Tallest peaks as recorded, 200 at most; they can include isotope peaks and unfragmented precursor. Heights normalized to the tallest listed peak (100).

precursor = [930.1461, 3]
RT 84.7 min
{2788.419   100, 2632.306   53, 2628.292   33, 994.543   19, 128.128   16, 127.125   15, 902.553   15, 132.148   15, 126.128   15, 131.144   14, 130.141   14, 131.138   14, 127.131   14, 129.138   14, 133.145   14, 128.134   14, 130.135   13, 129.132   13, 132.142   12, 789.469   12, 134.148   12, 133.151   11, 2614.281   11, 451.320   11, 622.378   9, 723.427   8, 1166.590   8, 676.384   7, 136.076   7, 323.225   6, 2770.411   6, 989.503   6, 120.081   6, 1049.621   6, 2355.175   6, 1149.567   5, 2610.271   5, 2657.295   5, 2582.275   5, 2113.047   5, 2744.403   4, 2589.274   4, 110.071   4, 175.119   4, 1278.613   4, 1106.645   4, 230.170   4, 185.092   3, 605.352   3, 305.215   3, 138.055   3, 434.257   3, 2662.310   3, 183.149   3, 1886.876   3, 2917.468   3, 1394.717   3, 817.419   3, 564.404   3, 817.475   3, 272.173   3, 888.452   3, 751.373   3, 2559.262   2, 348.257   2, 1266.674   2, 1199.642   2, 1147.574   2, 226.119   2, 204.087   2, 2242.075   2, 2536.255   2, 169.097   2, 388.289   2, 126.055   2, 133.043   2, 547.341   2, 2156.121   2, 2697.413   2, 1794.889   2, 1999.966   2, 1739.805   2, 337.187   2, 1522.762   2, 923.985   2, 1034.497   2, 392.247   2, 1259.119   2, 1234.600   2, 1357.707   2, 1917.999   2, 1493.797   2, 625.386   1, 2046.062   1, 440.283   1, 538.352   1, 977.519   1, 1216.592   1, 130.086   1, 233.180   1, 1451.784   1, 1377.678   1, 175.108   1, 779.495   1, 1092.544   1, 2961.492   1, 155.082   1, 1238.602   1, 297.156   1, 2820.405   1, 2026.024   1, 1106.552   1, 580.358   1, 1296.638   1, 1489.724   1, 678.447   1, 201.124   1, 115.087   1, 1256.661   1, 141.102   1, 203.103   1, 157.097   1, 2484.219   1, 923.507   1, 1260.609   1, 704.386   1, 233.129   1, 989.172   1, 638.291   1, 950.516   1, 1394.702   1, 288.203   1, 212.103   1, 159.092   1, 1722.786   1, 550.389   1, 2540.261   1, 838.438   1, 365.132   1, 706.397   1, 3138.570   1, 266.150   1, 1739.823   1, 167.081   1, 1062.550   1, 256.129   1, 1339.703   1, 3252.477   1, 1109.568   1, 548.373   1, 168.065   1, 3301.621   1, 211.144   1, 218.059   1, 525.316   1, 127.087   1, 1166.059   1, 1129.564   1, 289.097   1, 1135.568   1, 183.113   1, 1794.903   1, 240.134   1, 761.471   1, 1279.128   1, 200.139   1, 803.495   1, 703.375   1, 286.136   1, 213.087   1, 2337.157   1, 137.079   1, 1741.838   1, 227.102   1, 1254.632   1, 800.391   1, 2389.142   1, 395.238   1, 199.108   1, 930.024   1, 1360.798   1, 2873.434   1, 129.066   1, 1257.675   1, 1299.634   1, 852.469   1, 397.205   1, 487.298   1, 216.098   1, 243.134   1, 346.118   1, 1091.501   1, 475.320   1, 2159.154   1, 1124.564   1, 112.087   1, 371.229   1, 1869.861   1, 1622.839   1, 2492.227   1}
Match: [TMTpro]-ELELLFGC[Carbamidomethyl]QVEGDAAETPPRPR
Confidence in the match: very high
Could also be: none found
Molecular formula: C115[13C]7H195N31[15N]2O39S
Monoisotopic mass: 2787.4186 Da
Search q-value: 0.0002
From protein: Dual specificity mitogen-activated protein kinase kinase 1 (Map2k1, Q01986)
Organism: Rattus norvegicus
Neutral mass: 2787.416 Da
Ion assignments: 2788.419 = prec | 994.543 = y9 | 128.128 = reporter ion | 127.125 = reporter ion | 902.553 = b5 | 132.148 = reporter ion | 126.128 = reporter ion | 131.144 = reporter ion | 130.141 = reporter ion | 131.138 = reporter ion | 127.131 = reporter ion | 129.138 = reporter ion | 133.145 = reporter ion | 128.134 = reporter ion | 130.135 = reporter ion | 129.132 = reporter ion | 132.142 = reporter ion | 789.469 = b4 | 134.148 = reporter ion | 133.151 = reporter ion | 622.378 = y5 | 723.427 = y6 | 1166.590 = y11 | 676.384 = b3 | 120.081 = immonium F | 1049.621 = b6 | 2355.175 = y21 | 1149.567 = y11-NH3 | 2113.047 = y19 | 175.119 = y1 | 1278.613 = y12-NH3 | 1106.645 = b7 | 605.352 = y5-NH3 | 305.215 = tag ion | 434.257 = b1 | 1886.876 = y17 | 1394.717 = prec++ | 272.173 = y2 | 1266.674 = b8 | 2242.075 = y20 | 133.043 = immonium C(cam) | 547.341 = b2 | 1794.889 = b13 | 1999.966 = y18 | 1739.805 = y16 | 1522.762 = y14 | 1493.797 = b10 | 977.519 = y9-NH3 | 1092.544 = y10-NH3 | 923.507 = y8 | 1394.702 = y13 | 1722.786 = y16-NH3 | 706.397 = y6-NH3 | 1109.568 = y10 | 761.471 = a4 | 2337.157 = y21-H2O | 852.469 = y7 | 346.118 = int. GC[Carbamidomethyl]Q | 112.087 = immonium R-NH3 | 1869.861 = y17-NH3 | 1622.839 = b11

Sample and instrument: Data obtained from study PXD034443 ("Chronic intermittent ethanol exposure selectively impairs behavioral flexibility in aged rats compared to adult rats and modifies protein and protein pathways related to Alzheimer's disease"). The sample is from Rattus norvegicus. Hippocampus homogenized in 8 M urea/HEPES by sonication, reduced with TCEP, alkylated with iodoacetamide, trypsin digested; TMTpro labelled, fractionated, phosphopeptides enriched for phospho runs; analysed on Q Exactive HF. Sample details: material: hippocampus; time: young adult (8 weeks old at start); tmt mix: ethanol gavage and water gavage rats; fraction: 21. The peptides come from proteins digested with trypsin. The data come from Q Exactive HF.